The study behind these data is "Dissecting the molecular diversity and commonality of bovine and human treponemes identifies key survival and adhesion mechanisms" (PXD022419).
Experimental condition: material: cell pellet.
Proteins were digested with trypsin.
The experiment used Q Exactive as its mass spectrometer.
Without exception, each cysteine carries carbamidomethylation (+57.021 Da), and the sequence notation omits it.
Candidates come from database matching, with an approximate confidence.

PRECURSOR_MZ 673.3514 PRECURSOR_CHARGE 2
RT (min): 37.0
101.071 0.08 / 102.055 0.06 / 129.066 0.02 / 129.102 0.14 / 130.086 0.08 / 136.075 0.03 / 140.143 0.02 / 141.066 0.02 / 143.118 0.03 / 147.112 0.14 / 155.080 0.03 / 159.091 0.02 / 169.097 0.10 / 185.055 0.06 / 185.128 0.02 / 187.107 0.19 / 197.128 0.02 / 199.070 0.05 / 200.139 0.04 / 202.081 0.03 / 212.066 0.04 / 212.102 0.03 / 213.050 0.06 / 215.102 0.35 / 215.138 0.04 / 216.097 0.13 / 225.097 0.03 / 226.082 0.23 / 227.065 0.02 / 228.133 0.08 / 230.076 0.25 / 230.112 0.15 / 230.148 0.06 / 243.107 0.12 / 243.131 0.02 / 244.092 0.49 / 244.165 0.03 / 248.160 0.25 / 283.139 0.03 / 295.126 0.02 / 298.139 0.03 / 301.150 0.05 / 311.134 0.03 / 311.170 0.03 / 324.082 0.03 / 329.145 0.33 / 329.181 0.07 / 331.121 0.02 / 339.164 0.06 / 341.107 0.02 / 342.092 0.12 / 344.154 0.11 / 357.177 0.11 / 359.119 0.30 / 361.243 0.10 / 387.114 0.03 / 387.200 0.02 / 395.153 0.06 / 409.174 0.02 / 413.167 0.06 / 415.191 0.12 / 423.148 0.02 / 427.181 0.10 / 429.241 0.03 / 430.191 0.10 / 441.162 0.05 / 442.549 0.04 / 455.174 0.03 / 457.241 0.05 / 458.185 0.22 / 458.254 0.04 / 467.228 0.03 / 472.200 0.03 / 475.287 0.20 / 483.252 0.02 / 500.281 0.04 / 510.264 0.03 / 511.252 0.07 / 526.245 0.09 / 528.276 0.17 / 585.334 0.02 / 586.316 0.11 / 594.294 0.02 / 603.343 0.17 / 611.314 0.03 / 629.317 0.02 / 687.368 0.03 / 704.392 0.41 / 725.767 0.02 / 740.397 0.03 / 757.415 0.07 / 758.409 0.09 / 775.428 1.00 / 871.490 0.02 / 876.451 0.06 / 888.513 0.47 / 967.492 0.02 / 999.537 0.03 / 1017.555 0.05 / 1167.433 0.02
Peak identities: 147.112 (y1 +K), 248.160 (y2 +T), 361.243 (y3 +L), 475.287 (y4 +N), 603.343 (y5 +Q), 704.392 (y6 +T), 775.428 (y7 +A), 888.513 (y8 +I), 1017.555 (y9 +E), 215.102 (b2 +VD), 329.145 (b3 +N), 458.185 (b4 +E), 129.102 (y1-H2O), 130.086 (y1-NH3), 230.148 (y2-H2O), 585.334 (y5-H2O), 586.316 (y5-NH3), 687.368 (y6-NH3), 757.415 (y7-H2O), 758.409 (y7-NH3), 871.490 (y8-NH3), 999.537 (y9-H2O), 311.134 (b3-H2O), 441.162 (b4-NH3), 187.107 (a2), 301.150 (a3), 430.191 (a4), 185.128 (int. IA), 197.128 (int. LT-H2O), 200.139 (int. NL-CO), 202.081 (int. DN-CO), 212.102 (int. TQ-H2O), 215.138 (int. LT), 216.097 (int. NE-CO), 226.082 (int. NE-H2O), 228.133 (int. NL), 230.076 (int. DN), 230.112 (int. TQ), 243.107 (int. QN), 243.131 (int. EI), 244.092 (int. NE), 311.170 (int. NLT-H2O), 329.181 (int. NLT), 339.164 (int. NEI-H2O), 341.107 (int. DNE-H2O), 344.154 (int. TQN), 357.177 (int. NEI), 359.119 (int. DNE), 415.191 (int. ATQN), 457.241 (int. TQNL), 472.200 (int. DNEI), 101.071 (immonium Q), 102.055 (immonium E)
Proposed peptide: VDNEIATQNLTK, probability 99%
Mods: none | Calculated monoisotopic mass: 1344.6885 Da | Error: -0.2 ppm | Explained intensity: 79% | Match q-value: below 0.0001 | Source protein: Selenium metabolism protein YedF (HMPREF9195_00115, A0AA87TG10) | Residues: 35-46 | Precursor neutral mass: 1344.688 Da | Order not shown by the fragments: V1-D2